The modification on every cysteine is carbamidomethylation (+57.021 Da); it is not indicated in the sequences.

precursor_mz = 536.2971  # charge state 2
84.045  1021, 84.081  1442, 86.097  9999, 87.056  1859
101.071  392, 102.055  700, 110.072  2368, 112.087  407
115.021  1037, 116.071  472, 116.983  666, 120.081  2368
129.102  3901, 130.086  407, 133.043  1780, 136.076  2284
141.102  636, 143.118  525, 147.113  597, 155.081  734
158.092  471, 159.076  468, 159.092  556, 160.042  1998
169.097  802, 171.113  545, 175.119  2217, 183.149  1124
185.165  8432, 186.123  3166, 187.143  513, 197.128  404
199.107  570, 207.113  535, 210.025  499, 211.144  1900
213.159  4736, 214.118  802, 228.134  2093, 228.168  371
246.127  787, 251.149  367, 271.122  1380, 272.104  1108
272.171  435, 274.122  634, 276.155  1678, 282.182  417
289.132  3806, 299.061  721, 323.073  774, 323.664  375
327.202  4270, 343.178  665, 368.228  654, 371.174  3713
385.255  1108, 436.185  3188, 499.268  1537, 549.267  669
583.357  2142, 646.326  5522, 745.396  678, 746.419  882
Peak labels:
276.155  y2 +KE
436.185  y3 +C
549.267  y4 +L
646.326  y5 +P
323.664  y5(2+)
745.396  y6 +V
213.159  b2 +VL
327.202  b3 +N
185.165  a2
371.174  internal-PLC
499.268  internal-PLCK
84.045  imm. E-H2O
84.081  imm. K-NH3
86.097  imm. L/I
87.056  imm. N
102.055  imm. E
133.043  imm. C(cam)
Likeliest peptide: VLNVPLCKE - 0.99
Monoisotopic mass: 1070.5794 Da
Error: +0.2 ppm
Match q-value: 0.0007
Protein match: Folate receptor alpha (FOLR1, P15328)
Position in protein: 129-137
Species: Homo sapiens
Observed mass: 1070.580 Da
Cleavage: one end was not made by the enzyme
Residues whose order the peaks leave open: V1-L2, K8-E9

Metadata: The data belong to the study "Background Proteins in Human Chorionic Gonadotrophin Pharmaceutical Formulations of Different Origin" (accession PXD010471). The sample analysed here came from Homo sapiens. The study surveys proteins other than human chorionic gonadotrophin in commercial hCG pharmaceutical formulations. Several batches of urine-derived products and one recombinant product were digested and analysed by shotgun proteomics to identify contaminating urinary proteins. The protease used was trypsin. Spectra were acquired by HCD fragmentation; the instrument was Q Exactive.